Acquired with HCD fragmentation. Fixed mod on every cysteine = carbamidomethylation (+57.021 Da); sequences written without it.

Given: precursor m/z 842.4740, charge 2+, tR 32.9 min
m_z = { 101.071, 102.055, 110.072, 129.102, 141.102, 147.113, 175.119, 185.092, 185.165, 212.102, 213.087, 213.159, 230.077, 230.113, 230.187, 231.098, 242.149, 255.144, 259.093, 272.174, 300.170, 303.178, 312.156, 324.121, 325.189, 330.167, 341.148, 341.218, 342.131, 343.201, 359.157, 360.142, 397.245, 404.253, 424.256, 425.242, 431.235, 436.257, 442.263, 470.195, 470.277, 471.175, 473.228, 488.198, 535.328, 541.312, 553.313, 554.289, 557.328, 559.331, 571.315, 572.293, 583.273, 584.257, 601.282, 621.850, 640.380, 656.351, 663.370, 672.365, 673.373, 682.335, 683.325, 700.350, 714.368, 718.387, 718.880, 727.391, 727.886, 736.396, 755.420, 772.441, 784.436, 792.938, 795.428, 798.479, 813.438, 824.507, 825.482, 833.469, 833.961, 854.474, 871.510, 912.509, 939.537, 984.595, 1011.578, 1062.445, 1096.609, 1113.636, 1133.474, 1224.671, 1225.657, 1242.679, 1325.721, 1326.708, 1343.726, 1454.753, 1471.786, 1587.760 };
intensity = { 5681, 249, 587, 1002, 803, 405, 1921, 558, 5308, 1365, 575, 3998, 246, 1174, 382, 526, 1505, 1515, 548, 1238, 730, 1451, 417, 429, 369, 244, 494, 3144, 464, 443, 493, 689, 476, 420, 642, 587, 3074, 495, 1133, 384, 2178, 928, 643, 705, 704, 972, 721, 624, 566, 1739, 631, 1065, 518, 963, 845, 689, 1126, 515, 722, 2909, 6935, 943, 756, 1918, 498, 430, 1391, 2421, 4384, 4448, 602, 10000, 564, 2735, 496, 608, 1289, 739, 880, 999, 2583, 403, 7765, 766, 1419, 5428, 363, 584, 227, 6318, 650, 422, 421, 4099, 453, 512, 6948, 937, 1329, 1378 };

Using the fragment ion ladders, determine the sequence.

Given a precursor m/z of 842.4740 and a charge of 2+, the neutral mass equals 1682.933 Da.

y series | from C-terminus | start H2O + H+ (19.018):
y1 175.119: +156.101 = R
y2 303.178: +128.059 = Q
y3 431.235: +128.057 = Q
y4 559.331: +128.096 = K
y5 673.373: +114.042 = N
y6 772.441: +99.068 = V
y7 871.510: +99.069 = V
y8 984.595: +113.085 = L/I
y9 1113.636: +129.041 = E
y10 1242.679: +129.043 = E
y11 1343.726: +101.047 = T
y12 1471.786: +128.060 = Q
Step from the last y ion to MH+: 212.15 = a gap, perhaps L/I + V

b ions: N-terminus first, starting mass one proton (1.007):
b2 213.159: +212.152 = a gap, perhaps L/I + V
b3 341.218: +128.059 = Q
b4 442.263: +101.045 = T
b6 700.350: +258.087 = maybe E + E
b7 813.438: +113.088 = L/I
b8 912.509: +99.071 = V
b9 1011.578: +99.069 = V

So far the sequence reads [212.152]QTEELVVNKQQR, with masses in place of the unread parts. I and L are not distinguished.

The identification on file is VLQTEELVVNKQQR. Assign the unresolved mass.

212.152 = VL (calculated 212.152)
The whole peptide comes to 1682.932 Da, against 1682.933 measured.

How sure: very high
Interpreted peaks: 101.071 (imm Q); 102.055 (imm E); 175.119 (y1); 185.165 (a2); 212.102 (internal-QT-H2O); 213.087 (internal-TE-H2O); 213.159 (b2); 230.113 (internal-QT); 231.098 (internal-TE); 242.149 (internal-LQ); 259.093 (internal-EE); 303.178 (y2); 341.148 (internal-QTE-H2O); 341.218 (b3); 342.131 (internal-TEE-H2O); 359.157 (internal-QTE); 360.142 (internal-TEE); 424.256 (b4-H2O); 425.242 (b4-NH3); 431.235 (y3); 436.257 (y7++); 442.263 (b4); 488.198 (internal-QTEE); 557.328 (y9++); 559.331 (y4); 656.351 (y5-NH3); 672.365 (y11++); 673.373 (y5); 682.335 (b6-H2O); 683.325 (b6-NH3); 700.350 (b6); 727.391 (y12-H2O++); 727.886 (y12-NH3++); 736.396 (y12++); 755.420 (b13++); 772.441 (y6); 792.938 (y13++); 795.428 (b7-H2O); 813.438 (b7); 833.469 (precursor-H2O++); 833.961 (precursor-NH3++); 871.510 (y7); 912.509 (b8); 984.595 (y8); 1011.578 (b9); 1096.609 (y9-NH3); 1113.636 (y9); 1224.671 (y10-H2O); 1225.657 (y10-NH3); 1242.679 (y10); 1325.721 (y11-H2O); 1326.708 (y11-NH3); 1343.726 (y11); 1454.753 (y12-NH3); 1471.786 (y12)